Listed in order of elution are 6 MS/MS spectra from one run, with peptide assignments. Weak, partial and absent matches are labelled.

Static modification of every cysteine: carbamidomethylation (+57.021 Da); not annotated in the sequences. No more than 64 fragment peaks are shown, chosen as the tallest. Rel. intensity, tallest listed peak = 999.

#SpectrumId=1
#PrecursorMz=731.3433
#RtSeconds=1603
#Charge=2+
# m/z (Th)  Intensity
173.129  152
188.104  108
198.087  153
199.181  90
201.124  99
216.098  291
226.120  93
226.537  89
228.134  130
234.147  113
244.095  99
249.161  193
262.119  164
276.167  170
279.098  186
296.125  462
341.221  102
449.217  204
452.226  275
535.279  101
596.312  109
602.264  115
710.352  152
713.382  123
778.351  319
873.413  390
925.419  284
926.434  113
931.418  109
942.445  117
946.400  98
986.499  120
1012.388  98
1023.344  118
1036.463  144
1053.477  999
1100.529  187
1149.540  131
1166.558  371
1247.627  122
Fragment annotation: 1053.477 b9, 296.125 y2, 1166.558 b10, 778.351 b7, 925.419 b8, 452.226 b4, 279.098 y2-NH3, 173.129 int. SI-CO, 1149.540 b10-NH3, 201.124 int. SI
Plausible peptides: {"NSIHPNDFQIYN": 0.90}
PTMs: none
Intensity explained: 44%
Backbone bonds with an ion: 5 of 11
Peptide ends: one end was not made by the enzyme

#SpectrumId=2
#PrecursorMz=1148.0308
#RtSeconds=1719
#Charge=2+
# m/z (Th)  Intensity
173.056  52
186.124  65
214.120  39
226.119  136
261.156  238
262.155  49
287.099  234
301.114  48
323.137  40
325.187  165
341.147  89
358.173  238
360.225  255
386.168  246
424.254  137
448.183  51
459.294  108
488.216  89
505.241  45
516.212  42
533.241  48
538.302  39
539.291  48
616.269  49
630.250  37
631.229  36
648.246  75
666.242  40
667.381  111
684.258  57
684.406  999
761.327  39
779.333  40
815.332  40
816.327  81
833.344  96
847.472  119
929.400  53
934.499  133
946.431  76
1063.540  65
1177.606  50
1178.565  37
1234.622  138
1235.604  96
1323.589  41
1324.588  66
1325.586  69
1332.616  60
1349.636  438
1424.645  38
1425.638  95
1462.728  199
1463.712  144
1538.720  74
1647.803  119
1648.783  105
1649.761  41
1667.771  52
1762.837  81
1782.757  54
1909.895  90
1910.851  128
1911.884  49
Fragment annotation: 684.406 y6, 1349.636 y12, 360.225 y3, 386.168 b4, 358.173 a4, 261.156 y2, 287.099 b3, 1462.728 y13, 325.187 int. PQV, 1234.622 y11, 424.254 int. PQVV, 226.119 int. PQ, 934.499 y8, 1647.803 y15, 847.472 y7, 667.381 y6-NH3, 459.294 y4, 833.344 b8, 1909.895 y17, 816.327 b8-NH3, 1762.837 y16, 946.431 b9, 186.124 int. NV-CO, 1063.540 y9, 1332.616 y12-NH3, 929.400 b9-NH3, 173.056 b2, 448.183 int. FDGQ, 301.114 int. DGQ, 533.241 b5, 505.241 a5, 516.212 b5-NH3, 815.332 b8-H2O, 214.120 int. NV, 538.302 int. PQVVN, 630.250 b6-H2O, 631.229 b6-NH3
Plausible peptides: {"GDNVFDGQIN[Deamidated]GNESYPQVVNK": 0.60, "GDNVFDGQINGN[Deamidated]ESYPQVVNK": 0.35}
Same sequence; the site is what is uncertain.

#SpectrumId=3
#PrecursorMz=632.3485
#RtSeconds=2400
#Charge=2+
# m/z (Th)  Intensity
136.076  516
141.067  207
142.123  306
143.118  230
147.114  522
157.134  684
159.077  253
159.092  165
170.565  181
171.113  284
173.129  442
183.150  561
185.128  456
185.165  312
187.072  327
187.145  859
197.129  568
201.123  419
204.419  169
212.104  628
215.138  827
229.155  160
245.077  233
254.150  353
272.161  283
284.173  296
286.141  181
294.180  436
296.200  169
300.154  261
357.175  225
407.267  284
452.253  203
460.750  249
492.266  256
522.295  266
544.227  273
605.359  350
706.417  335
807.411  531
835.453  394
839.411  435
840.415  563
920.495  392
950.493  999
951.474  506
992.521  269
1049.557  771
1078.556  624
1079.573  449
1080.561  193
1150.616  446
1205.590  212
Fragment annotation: 950.493 y8, 187.145 a2, 215.138 b2, 1049.557 y9, 197.129 b2-H2O, 147.114 y1, 1150.616 y10, 294.180 y2, 839.411 b8-H2O, 835.453 y7, 706.417 y6, 407.267 y3, 522.295 y4, 300.154 int. ALD, 296.200 b3-H2O
Plausible peptides: {"LTVDEALDIFK": 0.99}
PTMs: none
Intensity explained: 37%
Backbone bonds with an ion: 9 of 10
Peptide ends: one end was not made by the enzyme

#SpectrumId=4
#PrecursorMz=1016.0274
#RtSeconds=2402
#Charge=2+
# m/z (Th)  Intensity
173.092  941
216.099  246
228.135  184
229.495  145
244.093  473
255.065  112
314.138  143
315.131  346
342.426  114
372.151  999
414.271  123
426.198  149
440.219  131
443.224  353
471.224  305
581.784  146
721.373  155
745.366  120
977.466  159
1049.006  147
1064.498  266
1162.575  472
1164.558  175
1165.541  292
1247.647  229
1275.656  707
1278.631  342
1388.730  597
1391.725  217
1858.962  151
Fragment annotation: 372.151 b4, 173.092 y2, 1275.656 b12, 244.093 b2, 443.224 a5, 315.131 b3, 471.224 b5, 216.099 a2, 228.135 int. NL, 1858.962 b17
Plausible peptides: {"NEAGVPMVNLLHNENIIPG": 0.75, "none of these": 0.25}

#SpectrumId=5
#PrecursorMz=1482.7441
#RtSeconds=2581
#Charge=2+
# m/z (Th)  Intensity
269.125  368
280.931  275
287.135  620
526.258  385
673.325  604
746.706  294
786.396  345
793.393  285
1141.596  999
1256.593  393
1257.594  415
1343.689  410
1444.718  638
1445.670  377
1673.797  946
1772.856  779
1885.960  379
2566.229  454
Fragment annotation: 1141.596 y10, 1673.797 y15, 1772.856 y16, 1444.718 y13, 287.135 b3, 673.325 y5, 1257.594 y11 13C, 1256.593 y11, 526.258 y4, 1885.960 y17, 269.125 b3-H2O, 786.396 y6
Plausible peptides: {"ATNLPSNSFFIVTQTSN[Deamidated]GNALLFDYTK": 0.85, "none of these": 0.15}
PTMs: deamidation on N17
Intensity explained: 77%
Backbone bonds with an ion: 10 of 26

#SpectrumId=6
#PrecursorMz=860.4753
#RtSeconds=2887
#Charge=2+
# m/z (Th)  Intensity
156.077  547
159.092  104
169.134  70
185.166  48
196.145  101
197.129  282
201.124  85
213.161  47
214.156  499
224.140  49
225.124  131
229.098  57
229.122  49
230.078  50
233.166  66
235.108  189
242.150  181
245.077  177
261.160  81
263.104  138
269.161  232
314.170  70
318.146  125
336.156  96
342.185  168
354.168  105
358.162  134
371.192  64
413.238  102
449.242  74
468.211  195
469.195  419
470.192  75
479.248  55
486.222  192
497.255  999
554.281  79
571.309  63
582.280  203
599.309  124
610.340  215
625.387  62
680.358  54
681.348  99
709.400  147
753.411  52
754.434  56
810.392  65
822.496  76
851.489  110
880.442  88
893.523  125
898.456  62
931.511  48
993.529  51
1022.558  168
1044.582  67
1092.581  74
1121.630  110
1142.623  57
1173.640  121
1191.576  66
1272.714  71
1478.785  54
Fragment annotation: 497.255 y4, 156.077 y1, 214.156 a2, 469.195 b4-NH3, 269.161 y2, 610.340 y5, 582.280 b5-NH3, 468.211 b4-H2O, 486.222 b4, 242.150 b2, 245.077 int. ED, 1022.558 y9, 342.185 int. LPM, 709.400 y6, 358.162 int. IED, 225.124 b2-NH3, 893.523 y8, 599.309 b5, 1121.630 y10, 354.168 b3-NH3, 413.238 int. LVEA, 681.348 b6-NH3, 880.442 b8-H2O, 822.496 y7, 1092.581 b10-H2O, 314.170 int. EAI, 810.392 b7-NH3, 371.192 b3, 571.309 a5, 898.456 b8, 479.248 y4-H2O, 1478.785 y13, 680.358 b6-H2O, 993.529 b9-H2O, 224.140 b2-H2O, 185.166 int. LV-CO, 213.161 int. LV
Plausible peptides: {"QIEDLVEAIVLPMLH": 0.99}
PTMs: none
Intensity explained: 72%
Backbone bonds with an ion: 12 of 14
Peptide ends: one end was not made by the enzyme

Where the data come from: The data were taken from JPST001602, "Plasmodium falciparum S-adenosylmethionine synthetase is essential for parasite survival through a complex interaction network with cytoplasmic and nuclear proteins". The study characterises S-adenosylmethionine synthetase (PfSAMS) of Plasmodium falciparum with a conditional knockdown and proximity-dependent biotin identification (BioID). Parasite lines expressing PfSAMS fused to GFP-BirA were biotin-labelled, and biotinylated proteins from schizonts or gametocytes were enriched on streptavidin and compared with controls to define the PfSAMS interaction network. The sample: organism: Plasmodium falciparum; strain: NF54; extract: streptavidin pull-down of biotinylated proteins; method: nanoLC-MS/MS Orbitrap Exploris 480 DDA positive mode. Digestion was done with trypsin. The data were collected using HCD fragmentation.